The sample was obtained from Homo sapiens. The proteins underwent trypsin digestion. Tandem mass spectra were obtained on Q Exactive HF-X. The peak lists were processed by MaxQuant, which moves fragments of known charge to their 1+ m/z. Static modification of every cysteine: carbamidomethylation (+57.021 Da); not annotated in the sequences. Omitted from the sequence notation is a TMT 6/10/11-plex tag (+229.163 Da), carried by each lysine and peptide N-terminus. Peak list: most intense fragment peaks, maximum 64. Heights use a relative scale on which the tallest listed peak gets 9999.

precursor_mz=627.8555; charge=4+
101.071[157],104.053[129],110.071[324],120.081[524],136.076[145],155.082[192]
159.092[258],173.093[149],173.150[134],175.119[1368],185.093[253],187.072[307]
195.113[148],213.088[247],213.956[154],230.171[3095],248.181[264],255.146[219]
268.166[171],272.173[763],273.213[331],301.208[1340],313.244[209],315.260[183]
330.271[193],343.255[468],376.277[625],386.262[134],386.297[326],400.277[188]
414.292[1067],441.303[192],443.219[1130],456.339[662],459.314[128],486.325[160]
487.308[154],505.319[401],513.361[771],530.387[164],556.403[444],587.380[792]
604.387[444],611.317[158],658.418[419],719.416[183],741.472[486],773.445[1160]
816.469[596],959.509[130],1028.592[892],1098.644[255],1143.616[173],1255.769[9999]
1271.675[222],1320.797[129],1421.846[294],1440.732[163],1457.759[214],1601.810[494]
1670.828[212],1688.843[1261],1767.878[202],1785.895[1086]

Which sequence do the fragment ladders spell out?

Charge 4+ and m/z 627.8555 put the neutral mass of the precursor at 2507.393 Da.

Starting from water plus a proton (19.018), the y series reads from the C-terminus:
y1 376.277: +357.259 = K(+229.16)
y2 505.319: +129.042 = E
y3 604.387: +99.068 = V
y4 719.416: +115.029 = D
y5 816.469: +97.053 = P
y7 1320.797: +504.328 = a gap that could be F + K(+229.16)
y8 1421.846: +101.049 = T
Last y -> MH+ (whole peptide): 1086.55 = an unresolved gap

Reading from the N-terminal end, the b series starts at a proton (1.007):
b1 343.255: +342.248 = L/I with the terminal +229.16
b2 456.339: +113.084 = L/I
b3 587.380: +131.041 = M
b4 658.418: +71.038 = A
b5 773.445: +115.027 = D
b(n) 959.509: +186.064 = a gap that could be W, or A + D, or E + G

Across the two ladders, b 959.509 to the complement of y 1421.846: 128.05 = a gap that could be Q, or A + G

Putting the steps together: LLMAD[186.064 Da][128.05 Da]T[504.328 Da]PDVEK. This is not a full sequence. Leu and Ile weigh the same, so both are written L.

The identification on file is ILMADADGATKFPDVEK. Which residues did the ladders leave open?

AD accounts for the 186.064 gap (calc. 186.064).
GA accounts for the 128.05 gap (calc. 128.059).
K[TMT6plex]F accounts for the 504.328 gap (calc. 504.326).
Total: 2507.391 Da calculated, 2507.393 Da from the precursor.

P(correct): 99%
Marked peaks: 230.171 (tag ion), 773.445 (b5), 587.380 (b3), 456.339 (b2), 376.277 (y1), 816.469 (y5), 120.081 (immonium F), 343.255 (b1), 604.387 (y3), 658.418 (b4), 505.319 (y2), 1421.846 (y8), 315.260 (a1), 719.416 (y4), 487.308 (y2-H2O), 959.509 (b7), 104.053 (immonium M), 1320.797 (y7)